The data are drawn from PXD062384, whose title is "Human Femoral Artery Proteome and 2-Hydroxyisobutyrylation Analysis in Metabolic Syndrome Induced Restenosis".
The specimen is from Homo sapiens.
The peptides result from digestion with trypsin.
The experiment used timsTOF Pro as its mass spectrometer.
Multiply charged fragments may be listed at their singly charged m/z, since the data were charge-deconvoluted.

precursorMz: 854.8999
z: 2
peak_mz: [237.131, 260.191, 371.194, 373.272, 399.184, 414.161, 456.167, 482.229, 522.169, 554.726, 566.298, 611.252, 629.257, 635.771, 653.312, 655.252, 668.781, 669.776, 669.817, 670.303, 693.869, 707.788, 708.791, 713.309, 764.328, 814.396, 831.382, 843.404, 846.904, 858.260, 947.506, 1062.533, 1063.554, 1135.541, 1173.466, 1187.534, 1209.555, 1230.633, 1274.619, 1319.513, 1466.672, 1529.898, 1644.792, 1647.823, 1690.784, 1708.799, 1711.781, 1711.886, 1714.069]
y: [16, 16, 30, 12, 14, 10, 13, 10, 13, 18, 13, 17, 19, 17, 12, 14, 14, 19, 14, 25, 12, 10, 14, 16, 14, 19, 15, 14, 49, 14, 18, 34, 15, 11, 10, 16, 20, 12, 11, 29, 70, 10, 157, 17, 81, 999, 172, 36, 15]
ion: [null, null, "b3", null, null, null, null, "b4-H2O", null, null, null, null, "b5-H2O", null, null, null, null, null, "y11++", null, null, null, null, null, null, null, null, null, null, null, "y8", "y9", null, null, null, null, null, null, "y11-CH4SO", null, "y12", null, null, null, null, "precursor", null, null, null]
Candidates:
* ELQEM(ox)DKDDESLIK (90%)
Chemical formula: C70H117N17O30S
Calculated mass: 1707.7873 Da
Mass error: -1.2 ppm
Explained intensity: 54%
Protein: Rho GDP-dissociation inhibitor 2 (ARHGDIB, P52566)
Protein positions: 34-47
Taxon: Homo sapiens
Precursor neutral mass: 1707.785 Da